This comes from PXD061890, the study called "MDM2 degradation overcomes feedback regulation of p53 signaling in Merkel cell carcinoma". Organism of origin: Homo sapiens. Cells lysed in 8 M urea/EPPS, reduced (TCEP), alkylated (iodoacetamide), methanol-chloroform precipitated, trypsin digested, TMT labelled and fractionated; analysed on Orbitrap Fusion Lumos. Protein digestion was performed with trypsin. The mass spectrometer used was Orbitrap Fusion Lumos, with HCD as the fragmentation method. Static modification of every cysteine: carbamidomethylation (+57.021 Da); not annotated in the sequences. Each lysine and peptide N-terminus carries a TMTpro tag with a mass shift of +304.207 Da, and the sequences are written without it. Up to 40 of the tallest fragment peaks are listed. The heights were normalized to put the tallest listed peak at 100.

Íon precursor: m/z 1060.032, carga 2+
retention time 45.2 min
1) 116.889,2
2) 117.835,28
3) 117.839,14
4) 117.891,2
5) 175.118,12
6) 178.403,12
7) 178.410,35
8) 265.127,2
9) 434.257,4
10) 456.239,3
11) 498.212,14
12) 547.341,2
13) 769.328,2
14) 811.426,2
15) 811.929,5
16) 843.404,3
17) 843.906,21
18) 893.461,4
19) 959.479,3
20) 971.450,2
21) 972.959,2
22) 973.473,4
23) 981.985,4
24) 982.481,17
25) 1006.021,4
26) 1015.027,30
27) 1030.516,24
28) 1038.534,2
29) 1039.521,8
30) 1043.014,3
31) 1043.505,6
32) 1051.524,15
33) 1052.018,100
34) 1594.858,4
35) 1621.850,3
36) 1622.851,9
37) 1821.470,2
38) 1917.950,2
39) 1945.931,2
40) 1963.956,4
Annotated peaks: no assignments
Best candidate: none found
Measured neutral mass: 2118.049 Da